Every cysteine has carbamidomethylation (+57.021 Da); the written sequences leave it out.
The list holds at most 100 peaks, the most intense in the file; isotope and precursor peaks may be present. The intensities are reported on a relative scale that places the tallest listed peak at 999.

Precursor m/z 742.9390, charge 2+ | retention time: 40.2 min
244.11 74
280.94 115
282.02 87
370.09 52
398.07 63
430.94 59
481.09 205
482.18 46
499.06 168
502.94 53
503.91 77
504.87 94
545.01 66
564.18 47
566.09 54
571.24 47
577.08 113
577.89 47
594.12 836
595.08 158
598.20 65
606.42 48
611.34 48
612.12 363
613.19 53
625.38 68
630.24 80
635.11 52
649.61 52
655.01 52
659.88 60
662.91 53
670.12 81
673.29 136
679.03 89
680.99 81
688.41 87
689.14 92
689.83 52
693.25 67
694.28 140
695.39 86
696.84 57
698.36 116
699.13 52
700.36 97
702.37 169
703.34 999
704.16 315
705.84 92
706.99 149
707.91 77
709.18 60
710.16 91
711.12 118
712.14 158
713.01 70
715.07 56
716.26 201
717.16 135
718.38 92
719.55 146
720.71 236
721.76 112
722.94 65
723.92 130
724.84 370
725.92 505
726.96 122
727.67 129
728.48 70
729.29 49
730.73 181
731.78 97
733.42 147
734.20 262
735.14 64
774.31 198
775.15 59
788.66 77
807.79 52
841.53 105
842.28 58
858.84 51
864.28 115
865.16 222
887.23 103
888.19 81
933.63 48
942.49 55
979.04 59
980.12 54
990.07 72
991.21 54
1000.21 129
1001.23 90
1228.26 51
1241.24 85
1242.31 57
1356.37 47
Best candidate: KQDIIITGASTLPK
Confidence: strong
Next best: none
Elemental formula: C66H117N17O21; Monoisotopic mass: 1483.8610 Da; Error: +1.7 ppm; Bonds covered: 4 of 13; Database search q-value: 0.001; Residues whose order the peaks leave open: Q2-I6, G8-L12, P13-K14
Marked peaks: 244.11: y2, 670.12: b13^2 or y13-H2O^2, 673.29: y7, 679.03: y13^2, 694.28: b6-NH3, 734.20: precursor-H2O^2, 774.31: y8, 775.15: y8 iso1

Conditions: Proteolytic enzyme: trypsin. These are CID spectra. MS2 resolution: low (0.5 m/z tolerance).